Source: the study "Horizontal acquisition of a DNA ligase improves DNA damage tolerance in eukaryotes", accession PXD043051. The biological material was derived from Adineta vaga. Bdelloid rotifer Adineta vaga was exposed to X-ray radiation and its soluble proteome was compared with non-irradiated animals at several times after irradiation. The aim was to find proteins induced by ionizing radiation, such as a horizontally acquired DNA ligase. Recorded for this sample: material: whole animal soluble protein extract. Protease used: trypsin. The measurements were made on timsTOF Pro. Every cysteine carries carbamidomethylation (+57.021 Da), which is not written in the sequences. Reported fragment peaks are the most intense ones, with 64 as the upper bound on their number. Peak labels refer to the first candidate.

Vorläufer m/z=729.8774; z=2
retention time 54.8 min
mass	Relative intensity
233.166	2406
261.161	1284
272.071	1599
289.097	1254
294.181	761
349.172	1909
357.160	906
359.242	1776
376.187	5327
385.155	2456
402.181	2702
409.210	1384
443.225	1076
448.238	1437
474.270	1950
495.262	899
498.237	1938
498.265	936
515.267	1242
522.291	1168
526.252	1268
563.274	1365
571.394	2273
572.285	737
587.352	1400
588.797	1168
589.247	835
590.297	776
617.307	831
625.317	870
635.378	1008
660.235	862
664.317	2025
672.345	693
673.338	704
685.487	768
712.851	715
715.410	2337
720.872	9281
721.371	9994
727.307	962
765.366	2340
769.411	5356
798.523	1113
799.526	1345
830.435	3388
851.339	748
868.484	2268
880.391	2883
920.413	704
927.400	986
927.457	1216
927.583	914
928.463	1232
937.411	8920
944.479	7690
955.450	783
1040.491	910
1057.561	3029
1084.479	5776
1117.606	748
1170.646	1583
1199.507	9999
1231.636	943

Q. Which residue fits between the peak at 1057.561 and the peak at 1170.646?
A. Here the gap is 113.085, a match for leucine or isoleucine (L/I) with its residue mass of 113.084.

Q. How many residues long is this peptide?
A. 12 residues.

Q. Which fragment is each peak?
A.
359.242	y3
474.270	y4
587.352	y5
715.410	y6
830.435	y7
944.479	y8
1057.561	y9
1170.646	y10
289.097	b2
402.181	b3
515.267	b4
927.457	y8-17
272.071	b2-17
385.155	b3-17
498.237	b4-17
727.307	b6-17
720.872	precursor-18(2+)
721.371	precursor-18(2+)+i
928.463	y8-17+i

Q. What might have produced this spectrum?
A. QCLINDQIDALR (confident)

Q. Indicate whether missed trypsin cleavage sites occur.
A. No.

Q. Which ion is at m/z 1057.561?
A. The ion y9 gives the peak at m/z 1057.561; it corresponds to the last 9 residues (INDQIDALR), charge 1+.